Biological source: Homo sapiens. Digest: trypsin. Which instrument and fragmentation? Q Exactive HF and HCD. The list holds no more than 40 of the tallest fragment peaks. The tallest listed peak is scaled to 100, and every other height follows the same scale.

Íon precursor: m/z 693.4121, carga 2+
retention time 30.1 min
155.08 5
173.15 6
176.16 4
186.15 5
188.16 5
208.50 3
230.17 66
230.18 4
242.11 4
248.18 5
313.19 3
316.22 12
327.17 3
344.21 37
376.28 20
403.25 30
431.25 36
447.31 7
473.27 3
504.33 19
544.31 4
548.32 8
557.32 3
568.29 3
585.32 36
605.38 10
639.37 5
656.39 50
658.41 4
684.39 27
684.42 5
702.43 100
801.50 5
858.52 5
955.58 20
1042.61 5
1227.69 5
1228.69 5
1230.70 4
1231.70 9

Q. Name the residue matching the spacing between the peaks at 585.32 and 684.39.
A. The gap equals 99.07 and corresponds to valine (V), which has a residue mass of 99.07.

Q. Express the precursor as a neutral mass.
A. 1384.810 Da [(m/z − 1.00728) × 2].

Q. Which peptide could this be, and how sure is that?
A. (tmt)-NSPGVPTGAK(tmt) (high)

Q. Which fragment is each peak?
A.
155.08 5 int(PG)
173.15 6 unknown
176.16 4 unknown
186.15 5 unknown
188.16 5 unknown
208.50 3 unknown
230.17 66 intact tag
230.18 4 unknown
242.11 4 int(SPG)
248.18 5 unknown
313.19 3 unknown
316.22 12 a1
327.17 3 int(PTGA)
344.21 37 b1
376.28 20 y1
403.25 30 a2
431.25 36 b2
447.31 7 y2
473.27 3 unknown
504.33 19 y3
544.31 4 unknown
548.32 8 unknown
557.32 3 a4
568.29 3 b4-NH3
585.32 36 b4
605.38 10 y4
639.37 5 unknown
656.39 50 a5
658.41 4 unknown
684.39 27 b5
684.42 5 y5-H2O
702.43 100 y5
801.50 5 y6
858.52 5 y7
955.58 20 y8
1042.61 5 y9
1227.69 5 unknown
1228.69 5 unknown
1230.70 4 unknown
1231.70 9 unknown

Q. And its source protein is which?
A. Golgin subfamily A member 2 (GOLGA2, Q08379), residues 36 to 45.

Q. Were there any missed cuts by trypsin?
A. Missed sites: 0.